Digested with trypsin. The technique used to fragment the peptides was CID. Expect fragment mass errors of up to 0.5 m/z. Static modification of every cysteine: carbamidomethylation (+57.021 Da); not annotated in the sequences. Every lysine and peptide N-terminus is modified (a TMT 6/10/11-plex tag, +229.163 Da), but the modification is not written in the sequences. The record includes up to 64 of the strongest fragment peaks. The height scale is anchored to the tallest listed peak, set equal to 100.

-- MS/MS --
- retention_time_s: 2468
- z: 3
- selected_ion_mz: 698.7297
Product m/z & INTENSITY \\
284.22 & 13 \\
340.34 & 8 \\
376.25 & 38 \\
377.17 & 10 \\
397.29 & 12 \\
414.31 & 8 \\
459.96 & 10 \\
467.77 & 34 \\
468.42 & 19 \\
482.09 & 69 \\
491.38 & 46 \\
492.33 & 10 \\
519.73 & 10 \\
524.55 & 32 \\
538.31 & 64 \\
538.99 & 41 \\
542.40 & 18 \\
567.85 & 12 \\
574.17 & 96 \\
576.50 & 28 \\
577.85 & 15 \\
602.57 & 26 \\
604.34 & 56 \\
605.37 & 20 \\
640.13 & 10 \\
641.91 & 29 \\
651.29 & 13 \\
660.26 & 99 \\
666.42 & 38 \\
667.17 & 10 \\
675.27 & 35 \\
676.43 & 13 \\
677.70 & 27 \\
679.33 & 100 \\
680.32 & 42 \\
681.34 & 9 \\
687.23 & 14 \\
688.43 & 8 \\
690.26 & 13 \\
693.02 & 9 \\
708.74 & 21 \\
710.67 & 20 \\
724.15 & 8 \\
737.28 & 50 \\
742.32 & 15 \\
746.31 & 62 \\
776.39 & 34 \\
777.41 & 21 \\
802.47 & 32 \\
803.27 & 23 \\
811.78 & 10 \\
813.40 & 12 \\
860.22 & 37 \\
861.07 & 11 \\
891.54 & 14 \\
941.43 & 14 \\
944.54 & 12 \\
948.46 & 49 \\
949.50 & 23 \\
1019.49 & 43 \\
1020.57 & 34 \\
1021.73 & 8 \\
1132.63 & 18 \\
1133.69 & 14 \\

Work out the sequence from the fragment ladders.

For the precursor at m/z 698.7297 in charge state 3+, the neutral mass is 2093.167 Da.

y series from the C-terminal end, starting value H2O + H+ (19.018):
y1 376.25: +357.23 = K(+229.16)
y2 491.38: +115.13 = D
y3 604.34: +112.96 = L/I
y4 675.27: +70.93 = A
y6 891.54: +216.27 = maybe D + T, or E + S; order not shown
y7 948.46: +56.92 = G
y8 1019.49: +71.03 = A
y9 1132.63: +113.14 = L/I
Between the last y ion and the whole peptide (MH+): 961.54 = a stretch that the mass alone does not identify

From a start of one proton (1.007), the b ions read from the N-terminal end:
b2 414.31: +413.30 = maybe A + L/I, or P + S, after taking off the terminal +229.16; order not shown
b3 542.40: +128.09 = Q
b4 679.33: +136.93 = H

Across the two ladders, b 679.33 to the complement of y 1132.63: 283.22 = maybe P + W; order not shown

The steps fix {413.30}QH{283.22}LAG{216.27}ALDK, where a mass stands for residues that they leave open. Read L as L or I.

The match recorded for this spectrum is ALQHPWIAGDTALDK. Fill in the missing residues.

413.30 = (tmt)-AL (calculated 413.284)
283.22 = PW (calculated 283.132)
216.27 = DT (calculated 216.075)
Calculated mass 2093.168 Da; observed 2093.167 Da.

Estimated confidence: very strong
Identified fragments: 340.34 = b4^2; 376.25 = y1; 377.17 = y1 M+1; 414.31 = b2; 491.38 = y2; 492.33 = y2 M+1; 538.31 = b7^2; 542.40 = b3; 574.17 = b8^2; 602.57 = b9^2; 604.34 = y3; 605.37 = y3 M+1; 660.26 = y10^2 or b10^2; 675.27 = y4; 676.43 = y4 M+1; 679.33 = b4; 680.32 = b4 M+1; 746.31 = b12^2; 776.39 = y5 or b5; 802.47 = b13^2; 860.22 = b14^2; 891.54 = y6; 944.54 = b6-18; 948.46 = y7; 949.50 = y7 M+1; 1019.49 = y8; 1020.57 = y8 M+1; 1132.63 = y9; 1133.69 = y9 M+1